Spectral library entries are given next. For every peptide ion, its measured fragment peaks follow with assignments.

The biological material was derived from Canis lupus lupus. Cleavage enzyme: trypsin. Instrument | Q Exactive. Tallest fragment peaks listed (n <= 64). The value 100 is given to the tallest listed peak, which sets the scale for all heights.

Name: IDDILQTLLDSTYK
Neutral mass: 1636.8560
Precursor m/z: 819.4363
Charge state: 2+
118.73/3,120.08/6
129.10/5 <y1-H2O>,131.29/3
136.07/5 <Imm-Y>,147.11/4 <y1>
159.09/2,183.11/3
199.18/3 <internal IL-CO>,201.12/18 <a2>
215.14/2 <internal TL>,227.17/5 <internal IL>
229.12/17 <b2>,230.12/2
231.06/3 <internal DD>,242.15/5 <internal LQ>
298.14/2,310.18/6 <y2>
316.15/5 <a3>,325.19/3 <internal LQT-H2O>
326.13/3 <b3-H2O>,342.20/4 <internal DIL>
343.20/3 <internal LQT>,344.14/100 <b3>
411.22/12 <y3>,412.21/4
417.20/2 <internal LDST>,429.23/25 <a4>
439.21/2 <b4-H2O>,457.23/27 <b4>
472.21/2,498.25/17 <y4>
525.29/3,540.26/3
542.32/5 <a5>,553.29/2
570.31/5 <b5>,571.31/3
573.80/2,585.29/2
613.28/16 <y5>,642.09/3
653.35/2,668.32/2
723.37/2,726.36/21 <y6>
741.38/2,781.40/3 <b7-H2O>
799.41/2 <b7>,839.45/20 <y7>
922.47/4,940.50/38 <y8>
1033.53/4,1050.54/8 <y9-H2O>
1051.53/21 <y9-NH3>,1068.55/42 <y9>
1146.61/6,1163.62/5 <y10-H2O>
1164.61/3 <y10-NH3>,1181.64/51 <y10>
1294.71/3 <y11>,1409.74/7 <y12>
1524.77/6 <y13>,1525.79/4
Confidence: near certain

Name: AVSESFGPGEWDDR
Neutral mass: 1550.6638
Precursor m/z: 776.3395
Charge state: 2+
120.08/8 <Imm-F>,127.09/7
129.10/7,132.08/5
136.08/14,143.12/38 <a2>
147.11/6,171.11/26 <b2>
175.12/21 <y1>,189.09/8 <internal SE-CO>
199.07/7 <internal SE-H2O>,200.14/5
207.11/4,216.10/4
217.08/17 <internal SE>,226.08/5
240.13/8 <b3-H2O>,243.11/6
243.14/4,258.14/11 <b3>
282.14/4,286.10/12 <internal SES-H2O>
288.13/5,290.14/23 <y2>
297.15/4,299.14/8
304.11/17 <internal SES>,314.14/4
357.19/3,365.18/6
369.17/5 <b4-H2O>,405.17/8 <y3>
433.17/5,437.69/7 <y7++>
456.21/4,466.20/6 <y8++>
474.22/4 <b5>,528.26/4
591.25/17 <y4>,720.29/5 <y5>
801.46/4,825.38/4
874.37/55 <y7>,894.43/4
913.37/4 <y8-H2O>,931.39/100 <y8>
942.95/3,951.45/3
954.41/5,985.58/4
1007.99/3,1043.52/5
1055.51/13,1065.45/3
1078.46/40 <y9>,1082.48/4
1100.60/5,1165.49/43 <y10>
1178.57/4,1224.57/7
1294.49/9,1295.53/4
1309.60/5,1381.56/34 <y12>
Confidence: near certain

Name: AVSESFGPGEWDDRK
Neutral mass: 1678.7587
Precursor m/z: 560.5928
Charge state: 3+
117.72/3,120.08/16 <Imm-F>
126.05/3,127.09/5 <internal GP-CO>
129.10/11 <y1-H2O>,136.07/6
143.12/100 <a2>,147.11/5 <y1>
154.05/4,155.08/8 <internal GP>
159.09/4 <Imm-W>,171.08/5
171.11/36 <b2>,175.12/6
189.09/23 <internal SE-CO>,199.07/4 <internal SE-H2O>
199.18/12,207.11/13 <internal SF-CO>
217.08/31 <internal SE>,226.15/6
227.17/6,235.11/5 <internal SF>
240.13/4 <b3-H2O>,258.14/5 <b3>
284.12/4 <internal PGE>,286.10/16 <internal SES-H2O>
290.15/4,292.13/4 <internal SFG>
303.21/16 <y2>,304.11/21 <internal SES>
341.14/5 <internal GPGE>,405.17/6
418.24/16 <y3>,433.17/3
490.19/4,492.73/5 <y8-H2O++>
501.73/41 <y8++>,521.24/3 <y9-H2O++>
530.24/52 <y9++>,533.27/12 <y4>
603.32/4,603.78/20 <y10++>
605.83/8,638.29/4 <y11-H2O++>
647.29/28 <y11++>,662.37/10
702.81/3 <y12-H2O++>,711.81/7 <y12++>
717.89/4,719.34/25 <y5>
726.89/15,746.32/5 <y13-H2O++>
755.33/31 <y13++>,783.43/3
848.38/8 <y6>,874.36/5
905.41/17 <y7>,928.48/21
931.39/6,1002.46/44 <y8>
1041.46/4 <y9-H2O>,1059.48/59 <y9>
1206.55/10 <y10>,1293.58/11 <y11>
Confidence: near certain

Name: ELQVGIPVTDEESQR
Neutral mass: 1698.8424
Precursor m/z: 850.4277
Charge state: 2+
117.83/7,117.94/2
120.08/1,136.08/3
136.73/2,169.13/4 <internal PV-CO>
175.12/2 <y1>,197.13/6 <internal PV>
200.14/2 <internal QV-CO>,215.14/4 <a2>
225.12/4 <b2-H2O>,228.13/2 <internal QV>
242.15/4 <internal LQ>,243.13/2 <b2>
285.15/3 <internal QVG>,286.14/1
300.15/3,353.18/13 <b3-H2O>
353.22/2,369.17/2
370.24/2,371.19/10 <b3>
381.21/2,390.21/2 <y3>
397.17/2,398.24/2 <internal LQVG>
399.22/3,424.25/1
426.23/2,439.25/2
452.25/4 <b4-H2O>,470.26/2 <b4>
497.23/2,509.27/7 <b5-H2O>
510.25/4 <b5-NH3>,512.30/2
519.25/2 <y4>,527.28/10 <b5>
530.75/4 <y9++>,596.30/2
612.37/2 <a6>,640.36/4 <b6>
648.29/6 <y5>,763.31/1 <y6>
788.37/1,800.41/3
807.40/2,864.36/5 <y7>
918.46/1,963.42/1 <y8>
1042.47/2 <y9-H2O>,1043.46/3 <y9-NH3>
1049.49/2,1060.49/100 <y9>
1102.57/3,1103.58/9
1173.57/5 <y10>,1214.60/1
1230.59/27 <y11>,1235.58/1
1329.66/10 <y12>,1332.61/1
1403.69/2,1502.74/1
Confidence: near certain

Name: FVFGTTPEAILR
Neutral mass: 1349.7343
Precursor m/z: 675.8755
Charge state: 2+
97.35/2,97.35/4
106.39/4,120.08/94 <Imm-F>
122.74/6,122.85/2
136.08/2,157.10/2
175.12/7 <y1>,177.10/2 <internal FG-CO>
185.09/3,205.10/8 <internal FG>
219.15/96 <a2>,242.11/2
247.14/42 <b2>,271.17/3 <y2-NH3>
275.17/2,283.14/2
288.13/6 <internal FGT-H2O>,288.20/4 <y2>
298.14/3 <internal PEA>,304.16/2 <internal VFG>
306.14/5 <internal FGT>,344.16/2
345.15/2,349.19/2
349.71/12 <y6++>,352.16/2
361.18/4,371.17/5
383.23/2,389.18/7
391.23/2 <y7-H2O++>,400.23/3 <y7++>
401.28/2 <y3>,407.19/2 <internal FGTT>
411.22/2 <internal PEAI>,419.74/2
432.75/5,451.23/2 <b4>
472.32/10 <y4>,534.79/7
543.80/7 <y10-H2O++>,601.36/3 <y5>
635.32/2 <b6-H2O>,641.86/2
641.97/2,681.39/3 <y6-NH3>
698.42/78 <y6>,755.44/3
799.47/24 <y7>,864.49/3
882.51/2 <y8-H2O>,900.51/20 <y8>
913.49/3,939.52/6 <y9-H2O>
957.53/64 <y9>,1060.57/3
1086.59/9 <y10-H2O>,1087.58/4 <y10-NH3>
1104.35/2,1104.60/100 <y10>
1104.79/2,1203.66/2 <y11>
Confidence: near certain